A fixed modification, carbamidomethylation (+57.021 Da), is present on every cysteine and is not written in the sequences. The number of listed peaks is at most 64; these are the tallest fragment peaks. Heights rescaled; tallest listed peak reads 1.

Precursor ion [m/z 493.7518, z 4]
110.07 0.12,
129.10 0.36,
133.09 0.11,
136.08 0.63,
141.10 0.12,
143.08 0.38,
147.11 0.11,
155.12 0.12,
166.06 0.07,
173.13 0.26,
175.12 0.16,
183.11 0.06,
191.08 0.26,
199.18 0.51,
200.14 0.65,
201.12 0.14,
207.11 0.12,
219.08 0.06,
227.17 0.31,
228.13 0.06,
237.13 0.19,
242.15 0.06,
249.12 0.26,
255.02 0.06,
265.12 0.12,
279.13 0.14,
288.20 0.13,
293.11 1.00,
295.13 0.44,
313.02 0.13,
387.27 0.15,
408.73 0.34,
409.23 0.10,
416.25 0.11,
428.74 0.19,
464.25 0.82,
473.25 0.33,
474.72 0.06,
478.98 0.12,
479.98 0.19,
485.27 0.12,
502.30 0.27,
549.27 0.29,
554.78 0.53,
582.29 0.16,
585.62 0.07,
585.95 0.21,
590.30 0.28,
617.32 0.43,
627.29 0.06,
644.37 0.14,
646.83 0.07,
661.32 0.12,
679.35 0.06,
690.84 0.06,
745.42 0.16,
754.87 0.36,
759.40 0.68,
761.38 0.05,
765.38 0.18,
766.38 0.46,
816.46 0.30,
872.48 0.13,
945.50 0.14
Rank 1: NIVHGASNAYEAKEVVN(+0.98)R (99%)
Modified residues: deamidation on N17 | Formula: C84H134N26O29 | Calculated monoisotopic mass: 1970.9810 Da | Error: -1.5 ppm | Bond coverage: 12 of 17 | Organism: Homo sapiens
Explained peaks:
175.12,y1
617.32,y5
745.42,y6
816.46,y7
408.73,y7++
945.50,y8
473.25,y8++
554.78,y9++
590.30,y10++
690.84,y12++
754.87,y14++
549.27,y15+++
582.29,y16+++
228.13,b2
679.35,b7
464.25,y8-H2O++
200.14,a2
110.07,imm H
136.08,imm Y

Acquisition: Species sampled: Homo sapiens. Digestion enzyme: trypsin. Precursor fragmentation: HCD.